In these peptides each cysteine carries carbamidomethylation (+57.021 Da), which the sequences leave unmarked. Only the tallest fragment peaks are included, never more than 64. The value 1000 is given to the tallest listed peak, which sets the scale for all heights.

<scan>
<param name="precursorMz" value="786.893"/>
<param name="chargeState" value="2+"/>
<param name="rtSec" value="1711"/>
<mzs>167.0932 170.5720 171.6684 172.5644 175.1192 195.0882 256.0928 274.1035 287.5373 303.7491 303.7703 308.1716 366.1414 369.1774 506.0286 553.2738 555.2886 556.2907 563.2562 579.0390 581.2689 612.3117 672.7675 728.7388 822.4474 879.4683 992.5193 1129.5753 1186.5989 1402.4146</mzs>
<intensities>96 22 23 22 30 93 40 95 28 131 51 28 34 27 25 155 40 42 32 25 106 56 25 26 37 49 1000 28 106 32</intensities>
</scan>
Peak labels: 175.1192 (y(1) +R), 555.2886 (y(5)), 612.3117 (y(6) +G), 822.4474 (y(8) +PI), 879.4683 (y(9) +G), 992.5193 (y(10) +P[Oxidation]), 1129.5753 (y(11) +H), 1186.5989 (y(12) +G), 274.1035 (b(3) +DGT), 581.2689 (b(6) +LGH), 256.0928 (b(3)-18), 369.1774 (b(4)-18), 563.2562 (b(6)-18), 553.2738 (a(6)), 167.0932 (int GH-28), 195.0882 (int GH), 308.1716 (int LGH)
Candidate sequences: {"DGTLGHP[Oxidation]GPIGP[Oxidation]P[Oxidation]GPR": 0.35, "DGTLGHP[Oxidation]GPIGPP[Oxidation]GP[Oxidation]R": 0.35}
Positional isomers that this scan does not fully resolve.
Observed mass: 1571.771 Da

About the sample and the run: The sample analysed here came from Equus caballus. Recorded for this sample: material: dental pulp of cheek tooth; extract: guanidine hydrochloride extract. Digestion protease: trypsin. Instrument = Q Exactive HF.